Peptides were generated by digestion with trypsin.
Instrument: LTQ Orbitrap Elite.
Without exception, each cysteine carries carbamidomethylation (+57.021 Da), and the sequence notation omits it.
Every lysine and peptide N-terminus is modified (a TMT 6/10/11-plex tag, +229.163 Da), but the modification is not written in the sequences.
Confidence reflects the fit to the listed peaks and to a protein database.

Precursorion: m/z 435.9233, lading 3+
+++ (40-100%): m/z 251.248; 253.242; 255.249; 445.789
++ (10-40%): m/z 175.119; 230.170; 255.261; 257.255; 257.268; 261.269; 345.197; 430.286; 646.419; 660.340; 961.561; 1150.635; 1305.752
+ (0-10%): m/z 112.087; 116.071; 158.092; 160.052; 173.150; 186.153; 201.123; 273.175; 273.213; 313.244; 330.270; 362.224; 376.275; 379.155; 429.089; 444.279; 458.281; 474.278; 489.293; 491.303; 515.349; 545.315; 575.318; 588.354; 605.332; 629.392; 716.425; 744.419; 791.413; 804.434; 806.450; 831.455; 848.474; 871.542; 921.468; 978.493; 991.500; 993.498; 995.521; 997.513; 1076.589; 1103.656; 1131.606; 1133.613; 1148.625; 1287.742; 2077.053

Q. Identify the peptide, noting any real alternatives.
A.
- DISDNKR | 0.95

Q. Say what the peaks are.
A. 112.087 is imm. R-NH3, 158.092 is y1-NH3, 175.119 is y1, 230.170 is cleaved tag, 345.197 is b1, 430.286 is a2, 458.281 is b2, 515.349 is y2-NH3, 545.315 is b3, 629.392 is y3-NH3, 646.419 is y3, 660.340 is b4, 744.419 is y4-NH3, 831.455 is y5-NH3, 848.474 is y5, 961.561 is y6, 1305.752 is prec

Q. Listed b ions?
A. b1, b2, b3 and b4.

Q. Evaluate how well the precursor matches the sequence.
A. Expected m/z 435.9224; deviation +2.0 ppm.

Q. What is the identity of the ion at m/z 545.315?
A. That's b3 at m/z 545.315, in other words the first 3 residues (DIS), charge 1+.